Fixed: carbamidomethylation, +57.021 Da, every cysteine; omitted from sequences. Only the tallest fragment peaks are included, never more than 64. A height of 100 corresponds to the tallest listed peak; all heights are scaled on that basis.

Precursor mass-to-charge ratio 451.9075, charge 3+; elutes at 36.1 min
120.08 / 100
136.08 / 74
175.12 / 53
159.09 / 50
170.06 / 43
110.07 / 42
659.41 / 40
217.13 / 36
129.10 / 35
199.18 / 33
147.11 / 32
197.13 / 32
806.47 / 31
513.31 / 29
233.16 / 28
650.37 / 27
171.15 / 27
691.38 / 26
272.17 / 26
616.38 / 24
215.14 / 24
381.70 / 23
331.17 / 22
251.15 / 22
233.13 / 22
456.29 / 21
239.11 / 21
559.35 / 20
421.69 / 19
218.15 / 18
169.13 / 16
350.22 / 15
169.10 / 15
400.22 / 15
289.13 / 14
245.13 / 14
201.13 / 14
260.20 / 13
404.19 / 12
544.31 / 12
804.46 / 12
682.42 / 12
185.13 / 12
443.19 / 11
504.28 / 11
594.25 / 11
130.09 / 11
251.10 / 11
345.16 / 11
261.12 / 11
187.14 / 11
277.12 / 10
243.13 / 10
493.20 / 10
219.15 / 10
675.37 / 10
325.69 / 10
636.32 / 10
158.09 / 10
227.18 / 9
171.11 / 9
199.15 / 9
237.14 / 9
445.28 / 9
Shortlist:
1. WFEIQHIQPR: almost certain, 99%
Chemical formula: C64H92N18O15
Theoretical neutral mass: 1352.6990 Da
Bonds covered: 4 of 9
Protein match: Ribonuclease K6 (RNASE6, P08904)
Residues: 37-46
Protein's organism: Bos taurus
Precursor neutral mass: 1352.701 Da
Assignments: 175.12 is y1, 272.17 is y2, 513.31 is y4, 650.37 is y5, 325.69 is y5^2, 158.09 is y1-NH3, 110.07 is imm H, 120.08 is imm F, 159.09 is imm W

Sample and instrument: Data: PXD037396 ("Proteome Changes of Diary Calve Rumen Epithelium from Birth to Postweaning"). Organism: Bos taurus. Sample details: strain: Holstein; material: rumen epithelium. The peptides result from digestion with trypsin. For these measurements the instrument was Q Exactive HF and fragmentation was done by HCD.